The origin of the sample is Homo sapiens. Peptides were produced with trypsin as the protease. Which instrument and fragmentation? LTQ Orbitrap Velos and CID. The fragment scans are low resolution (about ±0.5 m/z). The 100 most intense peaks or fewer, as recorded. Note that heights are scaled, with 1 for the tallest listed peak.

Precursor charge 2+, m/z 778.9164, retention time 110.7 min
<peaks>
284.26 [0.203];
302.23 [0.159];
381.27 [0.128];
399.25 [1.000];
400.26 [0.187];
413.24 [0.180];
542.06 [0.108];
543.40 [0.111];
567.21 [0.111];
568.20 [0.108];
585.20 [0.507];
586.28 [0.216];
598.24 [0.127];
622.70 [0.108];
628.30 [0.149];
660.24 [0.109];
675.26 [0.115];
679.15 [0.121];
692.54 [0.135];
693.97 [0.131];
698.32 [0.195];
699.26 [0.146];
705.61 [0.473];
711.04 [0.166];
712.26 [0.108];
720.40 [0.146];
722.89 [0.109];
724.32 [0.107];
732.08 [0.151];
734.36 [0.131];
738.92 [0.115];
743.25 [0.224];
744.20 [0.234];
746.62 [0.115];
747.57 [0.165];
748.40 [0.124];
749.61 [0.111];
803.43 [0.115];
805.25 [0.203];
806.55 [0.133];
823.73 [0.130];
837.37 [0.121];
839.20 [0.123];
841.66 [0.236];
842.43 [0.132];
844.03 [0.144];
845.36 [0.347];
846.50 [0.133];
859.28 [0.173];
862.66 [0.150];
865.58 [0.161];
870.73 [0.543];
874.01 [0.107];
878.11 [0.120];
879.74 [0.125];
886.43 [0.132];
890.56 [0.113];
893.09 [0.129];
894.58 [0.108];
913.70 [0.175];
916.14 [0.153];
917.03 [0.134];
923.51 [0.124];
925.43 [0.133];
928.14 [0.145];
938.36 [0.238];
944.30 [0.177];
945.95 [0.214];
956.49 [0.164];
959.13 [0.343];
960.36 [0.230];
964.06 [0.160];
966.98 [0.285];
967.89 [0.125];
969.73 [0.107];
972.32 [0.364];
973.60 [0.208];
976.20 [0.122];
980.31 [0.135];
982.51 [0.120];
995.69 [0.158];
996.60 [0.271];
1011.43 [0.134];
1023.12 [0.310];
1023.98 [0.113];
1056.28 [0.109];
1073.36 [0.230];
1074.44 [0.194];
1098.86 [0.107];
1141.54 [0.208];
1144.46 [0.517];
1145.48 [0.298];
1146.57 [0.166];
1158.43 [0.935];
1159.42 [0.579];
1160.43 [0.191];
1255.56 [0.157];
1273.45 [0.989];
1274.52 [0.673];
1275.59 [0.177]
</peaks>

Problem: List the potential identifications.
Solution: FK[Label:13C(6)15N(2)]EANNFLWPFK[Label:13C(6)15N(2)]
Confidence: very high

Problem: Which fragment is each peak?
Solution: 399.25 is y3; 1273.45 is y10; 1158.43 is b9; 1274.52 is y10 isotope; 1159.42 is b9 isotope; 1144.46 is y9; 585.20 is y4; 705.61 is y11(2+); 972.32 is b8; 845.36 is y6; 1145.48 is y9 isotope; 1073.36 is y8; 586.28 is y4 isotope; 698.32 is y5; 1074.44 is y8 isotope; 400.26 is y3 isotope; 859.28 is b7; 1255.56 is b10; 846.50 is y6 isotope; 598.24 is b5; 567.21 is y4-H2O

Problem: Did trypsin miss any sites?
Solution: Missed cleavages: none.